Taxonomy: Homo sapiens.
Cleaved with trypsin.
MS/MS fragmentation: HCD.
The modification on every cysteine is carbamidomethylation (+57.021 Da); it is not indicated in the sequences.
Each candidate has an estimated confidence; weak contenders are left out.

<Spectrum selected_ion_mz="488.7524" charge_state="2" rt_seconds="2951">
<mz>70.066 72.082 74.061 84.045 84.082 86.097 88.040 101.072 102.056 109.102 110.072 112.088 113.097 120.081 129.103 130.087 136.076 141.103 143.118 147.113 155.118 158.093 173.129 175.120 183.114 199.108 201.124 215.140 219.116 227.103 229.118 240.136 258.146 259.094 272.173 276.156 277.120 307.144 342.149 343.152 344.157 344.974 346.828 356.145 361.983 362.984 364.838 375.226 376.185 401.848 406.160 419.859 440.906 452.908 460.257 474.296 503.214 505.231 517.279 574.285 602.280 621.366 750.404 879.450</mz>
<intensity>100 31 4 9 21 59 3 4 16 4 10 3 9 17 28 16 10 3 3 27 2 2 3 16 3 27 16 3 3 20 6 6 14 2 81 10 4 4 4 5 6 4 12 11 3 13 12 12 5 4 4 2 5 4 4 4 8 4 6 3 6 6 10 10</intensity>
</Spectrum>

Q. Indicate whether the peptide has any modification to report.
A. No modifications to list.

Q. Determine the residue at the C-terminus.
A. K = lysine.

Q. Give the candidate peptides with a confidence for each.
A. PEEFVVEK
Match probability: 0.99

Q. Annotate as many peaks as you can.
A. 147.113 y1, 276.156 y2, 375.226 y3, 474.296 y4, 621.366 y5, 750.404 y6, 879.450 y7, 227.103 b2, 356.145 b3, 503.214 b4, 602.280 b5, 129.103 y1-H2O, 130.087 y1-NH3, 258.146 y2-H2O, 199.108 a2, 574.285 a5, 201.124 int. VE-CO, 229.118 int. VE, 259.094 int. EE, 277.120 int. EF, 376.185 int. EFV, 406.160 int. EEF, 505.231 int. EEFV, 70.066 immonium P, 72.082 immonium V, 84.045 immonium E-H2O, 84.082 immonium K-NH3, 102.056 immonium E, 120.081 immonium F

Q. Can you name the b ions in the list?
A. b2, b3, b4 and b5.

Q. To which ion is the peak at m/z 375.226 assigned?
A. Identity of m/z 375.226: y3 - the last 3 residues (VEK), charge 1+.